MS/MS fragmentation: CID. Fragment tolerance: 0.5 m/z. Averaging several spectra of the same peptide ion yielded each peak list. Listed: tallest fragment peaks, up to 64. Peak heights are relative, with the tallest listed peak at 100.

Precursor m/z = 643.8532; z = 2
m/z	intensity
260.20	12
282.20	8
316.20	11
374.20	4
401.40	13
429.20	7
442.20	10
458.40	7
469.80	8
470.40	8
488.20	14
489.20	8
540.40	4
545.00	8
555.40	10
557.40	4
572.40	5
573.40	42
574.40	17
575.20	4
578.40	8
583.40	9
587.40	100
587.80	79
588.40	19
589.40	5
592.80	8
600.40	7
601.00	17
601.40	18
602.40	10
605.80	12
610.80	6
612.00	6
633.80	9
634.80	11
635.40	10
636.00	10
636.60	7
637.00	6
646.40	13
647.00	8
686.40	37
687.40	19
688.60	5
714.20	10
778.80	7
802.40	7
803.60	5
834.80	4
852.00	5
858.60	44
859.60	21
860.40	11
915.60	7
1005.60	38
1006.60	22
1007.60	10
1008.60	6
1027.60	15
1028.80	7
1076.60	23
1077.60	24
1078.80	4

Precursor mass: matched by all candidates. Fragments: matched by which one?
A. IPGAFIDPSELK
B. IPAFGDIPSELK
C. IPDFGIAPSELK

B, sequence IPAFGDIPSELK. Counting the matched b and y ions gives 8 for A, 13 for B and 6 for C.

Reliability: 0.99
Peak identities:
260.20  y2
282.20  b3
401.40  y7^2 or a4
429.20  b4
555.40  y5-H2O
573.40  y5
574.40  y5+i
583.40  b6-H2O
587.40  y11^2
601.40  b6
634.80  parent-H2O^2
686.40  y6
687.40  y6+i
858.60  y8
859.60  y8+i
1005.60  y9
1006.60  y9+i
1027.60  b10
1076.60  y10